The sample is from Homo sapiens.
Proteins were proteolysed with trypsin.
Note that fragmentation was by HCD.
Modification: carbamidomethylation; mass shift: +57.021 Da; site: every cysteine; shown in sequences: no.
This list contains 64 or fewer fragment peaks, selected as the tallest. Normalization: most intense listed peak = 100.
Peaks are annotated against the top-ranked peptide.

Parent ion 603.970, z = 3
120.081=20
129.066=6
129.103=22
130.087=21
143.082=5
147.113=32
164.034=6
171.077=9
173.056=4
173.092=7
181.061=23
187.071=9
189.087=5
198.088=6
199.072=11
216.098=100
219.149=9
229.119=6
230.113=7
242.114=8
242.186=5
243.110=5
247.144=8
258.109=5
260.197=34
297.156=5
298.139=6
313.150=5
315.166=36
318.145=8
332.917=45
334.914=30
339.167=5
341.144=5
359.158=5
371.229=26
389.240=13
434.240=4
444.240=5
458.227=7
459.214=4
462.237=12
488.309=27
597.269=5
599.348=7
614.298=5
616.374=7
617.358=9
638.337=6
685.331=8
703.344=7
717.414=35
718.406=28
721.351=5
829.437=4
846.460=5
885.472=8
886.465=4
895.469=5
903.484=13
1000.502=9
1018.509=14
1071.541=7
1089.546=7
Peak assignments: 147.113 = y1, 260.197 = y2, 389.240 = y3, 488.309 = y4, 616.374 = y5, 717.414 = y6, 846.460 = y7, 903.484 = y8, 1018.509 = y9, 1089.546 = y10, 216.098 = b2, 315.166 = b3, 462.237 = b4, 721.351 = b7, 129.103 = y1-H2O, 130.087 = y1-NH3, 242.186 = y2-H2O, 371.229 = y3-H2O, 599.348 = y5-NH3, 829.437 = y7-NH3, 885.472 = y8-H2O, 1000.502 = y9-H2O, 1071.541 = y10-H2O, 198.088 = b2-H2O, 199.072 = b2-NH3, 297.156 = b3-H2O, 298.139 = b3-NH3, 703.344 = b7-H2O, 434.240 = a4, 143.082 = internal AA, 171.077 = internal ST-H2O, 173.056 = internal DG, 173.092 = internal TA, 187.071 = internal AD, 189.087 = internal ST, 219.149 = internal VF-CO, 229.119 = internal VE, 230.113 = internal TQ, 247.144 = internal VF, 258.109 = internal AAD, 341.144 = internal Q[+0.9840]TQ-H2O, 359.158 = internal Q[+0.9840]TQ, 458.227 = internal Q[+0.9840]TQV, 120.081 = imm. F
Potential peptides:
1. SQVFSTAADGQ[+0.9840]TQVEIK, probability 55%
2. SQVFSTAADGQTQ[+0.9840]VEIK, probability 45%
Localization is not certain.
Precursor neutral mass: 1808.888 Da